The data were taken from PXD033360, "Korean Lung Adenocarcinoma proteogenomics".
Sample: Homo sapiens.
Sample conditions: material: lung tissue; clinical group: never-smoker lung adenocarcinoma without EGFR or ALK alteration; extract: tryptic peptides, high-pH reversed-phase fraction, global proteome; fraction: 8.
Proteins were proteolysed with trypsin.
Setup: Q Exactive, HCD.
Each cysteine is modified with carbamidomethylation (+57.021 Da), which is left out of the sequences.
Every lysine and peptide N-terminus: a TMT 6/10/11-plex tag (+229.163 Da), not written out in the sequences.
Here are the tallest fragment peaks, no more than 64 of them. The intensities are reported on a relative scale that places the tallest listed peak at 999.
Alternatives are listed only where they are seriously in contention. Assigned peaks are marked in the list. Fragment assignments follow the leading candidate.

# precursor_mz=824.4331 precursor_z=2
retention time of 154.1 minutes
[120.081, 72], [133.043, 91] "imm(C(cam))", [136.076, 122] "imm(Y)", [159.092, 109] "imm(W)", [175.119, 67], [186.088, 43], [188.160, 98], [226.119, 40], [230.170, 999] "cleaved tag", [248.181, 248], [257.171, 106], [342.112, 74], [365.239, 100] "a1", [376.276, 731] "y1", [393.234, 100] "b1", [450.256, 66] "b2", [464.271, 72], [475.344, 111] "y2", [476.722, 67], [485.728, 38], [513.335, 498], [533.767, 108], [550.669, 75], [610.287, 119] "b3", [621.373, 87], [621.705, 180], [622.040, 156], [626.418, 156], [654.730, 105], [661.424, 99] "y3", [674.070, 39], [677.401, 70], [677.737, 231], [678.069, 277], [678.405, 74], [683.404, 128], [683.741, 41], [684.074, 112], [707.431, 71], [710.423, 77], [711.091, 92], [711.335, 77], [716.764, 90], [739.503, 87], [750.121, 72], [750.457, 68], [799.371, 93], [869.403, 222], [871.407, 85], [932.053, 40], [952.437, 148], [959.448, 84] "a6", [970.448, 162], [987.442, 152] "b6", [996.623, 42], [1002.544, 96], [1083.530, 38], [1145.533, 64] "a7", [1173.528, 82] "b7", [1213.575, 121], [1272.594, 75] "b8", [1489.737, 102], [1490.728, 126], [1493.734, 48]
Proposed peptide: YGCVDYWVK
ID confidence: 0.99
Modifications: only the fixed ones
Elemental formula: C72[13C]8H116N14[15N]2O19S
Bond coverage: 6 of 8
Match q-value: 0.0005
From protein: Thioredoxin-interacting protein (TXNIP, Q9H3M7)
Location: 118-126
Residues the ladder does not order: V4-Y6